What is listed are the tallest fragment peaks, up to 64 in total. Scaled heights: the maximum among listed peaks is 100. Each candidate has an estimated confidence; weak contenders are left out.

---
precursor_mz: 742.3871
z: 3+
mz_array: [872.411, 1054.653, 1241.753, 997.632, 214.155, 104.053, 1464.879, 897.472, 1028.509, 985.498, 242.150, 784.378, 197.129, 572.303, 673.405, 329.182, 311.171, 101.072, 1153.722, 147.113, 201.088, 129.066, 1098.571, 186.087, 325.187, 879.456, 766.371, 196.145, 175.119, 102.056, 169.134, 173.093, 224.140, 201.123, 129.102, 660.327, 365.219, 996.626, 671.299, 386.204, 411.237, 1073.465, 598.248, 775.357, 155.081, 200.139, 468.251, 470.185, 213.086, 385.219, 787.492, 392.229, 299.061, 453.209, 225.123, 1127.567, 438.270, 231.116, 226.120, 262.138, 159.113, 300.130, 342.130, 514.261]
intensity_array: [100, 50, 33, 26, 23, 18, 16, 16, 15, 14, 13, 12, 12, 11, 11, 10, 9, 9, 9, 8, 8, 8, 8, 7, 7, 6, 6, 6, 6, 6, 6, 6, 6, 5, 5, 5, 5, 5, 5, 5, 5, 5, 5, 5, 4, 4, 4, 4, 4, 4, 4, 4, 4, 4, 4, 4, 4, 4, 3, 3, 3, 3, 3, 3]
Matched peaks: 872.41 = y7 | 104.05 = Imm-M | 897.47 = b9 | 1028.51 = b10 | 985.50 = y8 | 784.38 = b8 | 101.07 = Imm-Q | 147.11 = y1 | 201.09 = b2 | 1098.57 = y9 | 879.46 = b9-H2O | 766.37 = b8-H2O | 102.06 = a1 | 173.09 = a2 | 129.10 = y1-H2O | 660.33 = y5 | 671.30 = b7 | 386.20 = y3-NH3 | 598.25 = internal PDEQQ | 775.36 = y6 | 470.19 = internal PDEQ | 213.09 = internal PD | 385.22 = y3-H2O | 453.21 = b5-H2O | 1127.57 = b11 | 231.12 = internal MV | 342.13 = internal PDE | 514.26 = y4-NH3
Best candidate: EAAAQAEIIMVLLPDEQQQK
P(correct): 0.99
Next best: n/a
PTMs: none; Calculated monoisotopic mass: 2224.1409 Da; Precursor mass error: -0.7 ppm; Bond coverage: 11 of 19; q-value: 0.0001; Taxon: Bacillus subtilis; Observed mass: 2224.139 Da; Stretches of unproven order: E1-A2, A3-E7, E16-Q19

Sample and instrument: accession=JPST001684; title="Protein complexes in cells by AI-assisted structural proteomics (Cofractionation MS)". The sample derives from Bacillus subtilis subsp. subtilis str. 168. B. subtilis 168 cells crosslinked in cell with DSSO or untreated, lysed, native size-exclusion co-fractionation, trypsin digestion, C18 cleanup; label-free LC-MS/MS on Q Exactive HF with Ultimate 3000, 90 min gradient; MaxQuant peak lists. Conditions of this sample: strain: 168. Protease used: trypsin.